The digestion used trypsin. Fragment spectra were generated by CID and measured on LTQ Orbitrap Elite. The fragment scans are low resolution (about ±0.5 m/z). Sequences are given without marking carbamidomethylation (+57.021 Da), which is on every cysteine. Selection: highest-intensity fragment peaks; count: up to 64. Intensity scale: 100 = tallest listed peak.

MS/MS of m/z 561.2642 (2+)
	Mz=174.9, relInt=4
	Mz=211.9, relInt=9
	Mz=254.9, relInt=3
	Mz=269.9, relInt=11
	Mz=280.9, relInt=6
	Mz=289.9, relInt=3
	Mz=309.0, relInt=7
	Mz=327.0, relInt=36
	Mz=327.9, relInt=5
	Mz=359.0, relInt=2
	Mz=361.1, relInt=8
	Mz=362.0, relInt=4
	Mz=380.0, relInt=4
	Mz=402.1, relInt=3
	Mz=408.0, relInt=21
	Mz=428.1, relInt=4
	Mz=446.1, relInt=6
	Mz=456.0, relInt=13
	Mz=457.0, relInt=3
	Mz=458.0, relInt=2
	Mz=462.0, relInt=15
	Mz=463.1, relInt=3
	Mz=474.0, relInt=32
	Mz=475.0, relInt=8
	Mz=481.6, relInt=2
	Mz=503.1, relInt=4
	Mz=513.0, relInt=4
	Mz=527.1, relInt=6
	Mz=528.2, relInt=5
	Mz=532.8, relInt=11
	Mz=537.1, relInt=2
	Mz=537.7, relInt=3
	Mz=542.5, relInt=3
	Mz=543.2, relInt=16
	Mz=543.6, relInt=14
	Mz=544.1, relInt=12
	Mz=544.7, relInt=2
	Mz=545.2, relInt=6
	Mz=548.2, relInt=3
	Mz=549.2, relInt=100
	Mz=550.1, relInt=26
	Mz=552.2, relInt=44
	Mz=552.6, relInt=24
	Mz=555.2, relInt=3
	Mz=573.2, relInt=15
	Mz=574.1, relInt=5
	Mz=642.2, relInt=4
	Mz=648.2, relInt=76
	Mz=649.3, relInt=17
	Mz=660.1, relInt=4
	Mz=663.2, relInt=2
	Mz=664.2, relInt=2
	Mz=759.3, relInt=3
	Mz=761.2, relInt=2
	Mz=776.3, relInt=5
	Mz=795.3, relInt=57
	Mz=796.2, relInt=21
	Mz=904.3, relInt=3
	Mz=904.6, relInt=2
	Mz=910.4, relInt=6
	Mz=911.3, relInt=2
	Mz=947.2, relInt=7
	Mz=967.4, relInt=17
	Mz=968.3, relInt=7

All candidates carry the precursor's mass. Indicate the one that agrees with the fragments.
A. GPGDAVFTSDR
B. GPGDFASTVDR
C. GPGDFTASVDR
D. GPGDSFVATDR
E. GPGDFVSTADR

GPGDFVSTADR, listed as E. The matched b and y ions number 10 for A, 13 for B, 12 for C, 13 for D and 18 for E.

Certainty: 0.99
Ions assigned: [(174.9, "y1"), (211.9, "b3"), (289.9, "y2"), (309.0, "b4-18"), (327.0, "b4"), (361.1, "y3"), (446.1, "a5"), (456.0, "b5-18"), (457.0, "b5-18 iso1"), (462.0, "y4"), (463.1, "y4 iso1"), (474.0, "b5"), (475.0, "b5 iso1"), (532.8, "y10(2+)"), (549.2, "y5"), (550.1, "y5 iso1"), (552.2, "precursor-18(2+)"), (555.2, "b6-18"), (573.2, "b6"), (574.1, "b6 iso1"), (642.2, "b7-18"), (648.2, "y6"), (649.3, "y6 iso1"), (660.1, "b7"), (761.2, "b8"), (795.3, "y7"), (796.2, "y7 iso1"), (910.4, "y8"), (911.3, "y8 iso1"), (947.2, "b10"), (967.4, "y9"), (968.3, "y9 iso1")]